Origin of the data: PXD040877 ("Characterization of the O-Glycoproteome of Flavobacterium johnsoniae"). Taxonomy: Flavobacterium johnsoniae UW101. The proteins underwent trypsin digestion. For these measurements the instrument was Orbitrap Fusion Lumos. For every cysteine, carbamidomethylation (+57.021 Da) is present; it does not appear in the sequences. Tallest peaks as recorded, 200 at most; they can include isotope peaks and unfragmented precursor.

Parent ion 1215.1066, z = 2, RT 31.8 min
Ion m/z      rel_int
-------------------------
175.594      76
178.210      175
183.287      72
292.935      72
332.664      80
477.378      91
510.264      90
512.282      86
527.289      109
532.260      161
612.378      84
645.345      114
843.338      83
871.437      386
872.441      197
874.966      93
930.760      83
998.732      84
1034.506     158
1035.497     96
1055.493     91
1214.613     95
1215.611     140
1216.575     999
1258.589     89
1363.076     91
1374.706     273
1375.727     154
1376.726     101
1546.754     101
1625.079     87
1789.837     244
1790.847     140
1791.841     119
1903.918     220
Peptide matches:
- KNNAVIGGEGN[Deamidated]GGIIYPELHYGR - probable
PTMs: deamidation on N11 | Chemical formula: C107H165N31O34 | Calculated mass: 2428.2135 Da | Precursor error: -6.1 ppm | Explained intensity: 39% | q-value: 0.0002 | From protein: Phosphomannomutase (Fjoh_4504, A5FBA9) | Organism: Flavobacterium johnsoniae | Precursor neutral mass: 2428.199 Da | Residues whose order the peaks leave open: K1-V5, G7-E9, G10-N11, G12-I15, P17-E18, H20-R23
Assignments:
532.260  y4
645.345  y5
871.437  y7
1034.506  y8
1374.706  y12
1546.754  y14
1789.837  y17
527.289  b5
510.264  b5-17
872.441  y7 isotope
1790.847  y17 isotope
1791.841  y17 2nd isotope